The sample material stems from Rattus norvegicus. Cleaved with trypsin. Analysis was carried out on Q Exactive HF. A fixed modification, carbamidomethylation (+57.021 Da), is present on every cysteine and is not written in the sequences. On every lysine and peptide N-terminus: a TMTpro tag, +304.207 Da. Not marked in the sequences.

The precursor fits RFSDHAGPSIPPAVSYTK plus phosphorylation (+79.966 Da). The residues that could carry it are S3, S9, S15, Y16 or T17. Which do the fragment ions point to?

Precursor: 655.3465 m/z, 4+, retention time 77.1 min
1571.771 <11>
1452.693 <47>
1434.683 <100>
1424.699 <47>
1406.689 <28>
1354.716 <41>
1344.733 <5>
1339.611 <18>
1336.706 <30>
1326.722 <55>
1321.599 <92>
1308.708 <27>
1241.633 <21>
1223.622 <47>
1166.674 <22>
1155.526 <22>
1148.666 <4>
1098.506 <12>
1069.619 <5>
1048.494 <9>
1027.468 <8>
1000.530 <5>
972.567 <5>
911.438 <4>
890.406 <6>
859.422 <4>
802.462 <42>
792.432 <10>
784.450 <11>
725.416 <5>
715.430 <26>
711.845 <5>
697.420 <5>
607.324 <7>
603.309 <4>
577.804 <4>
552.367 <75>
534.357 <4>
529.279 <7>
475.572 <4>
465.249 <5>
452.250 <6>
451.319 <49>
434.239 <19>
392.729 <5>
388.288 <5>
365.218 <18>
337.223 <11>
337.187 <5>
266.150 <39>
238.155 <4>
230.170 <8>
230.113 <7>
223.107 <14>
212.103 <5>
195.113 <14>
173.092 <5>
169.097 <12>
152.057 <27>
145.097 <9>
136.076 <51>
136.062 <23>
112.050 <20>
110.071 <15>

S3 accounts for b5 at 1027.468, b6 at 1098.506 and b7 at 1155.526, which S9 cannot do. There is a fit between y4 at 802.462, b7 at 1155.526 and b10 at 1452.693 and S3, and none between y4 at 802.462, b7 at 1155.526 and b10 at 1452.693 and S15. It is S3, and not Y16, that fits y3 at 715.430, y4 at 802.462 and b10 at 1452.693. RFS[+79.9663]DHAGPSIPPAVSYTK, with S3 as the site.

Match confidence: 0.99
Fragment annotation: {"451.319": "y1", "552.367": "y2", "715.430": "y3", "802.462": "y4", "972.567": "y6", "1069.619": "y7", "1166.674": "y8", "890.406": "b4", "1027.468": "b5", "1098.506": "b6", "1155.526": "b7", "1339.611": "b9", "1452.693": "b10", "859.422": "b13(2+)", "534.357": "y2-H2O", "697.420": "y3-H2O", "784.450": "y4-H2O", "392.729": "y4-H2O(2+)", "1148.666": "y8-H2O", "792.432": "b4-H3PO4", "465.249": "b5-H3PO4(2+)", "1000.530": "b6-H3PO4", "529.279": "b7-H3PO4(2+)", "577.804": "b8-H3PO4(2+)", "1241.633": "b9-H3PO4", "1321.599": "b9-H2O", "1354.716": "b10-H3PO4", "1434.683": "b10-H2O", "1424.699": "a10", "169.097": "int PA", "195.113": "int PP", "266.150": "int PPA", "365.218": "int PPAV", "452.250": "int PPAVS", "110.071": "imm. H", "136.076": "imm. Y"}